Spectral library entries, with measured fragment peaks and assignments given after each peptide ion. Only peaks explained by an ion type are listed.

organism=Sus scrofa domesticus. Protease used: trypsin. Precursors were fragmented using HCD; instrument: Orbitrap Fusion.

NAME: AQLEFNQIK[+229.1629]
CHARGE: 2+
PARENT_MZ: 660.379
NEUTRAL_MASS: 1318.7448
> 102.055 (7%) (immonium E)
> 120.081 (18%) (immonium F)
> 183.076 (14%) (b2-NH3)
> 200.103 (29%) (b2)
> 230.170 (100%) (intact tag)
> 313.187 (8%) (b3)
> 376.275 (63%) (y1)
> 489.359 (19%) (y2)
> 617.418 (9%) (y3)
> 731.461 (13%) (y4)
> 878.529 (12%) (y5)
> 1007.569 (6%) (y6)
$$$$
How sure: 0.99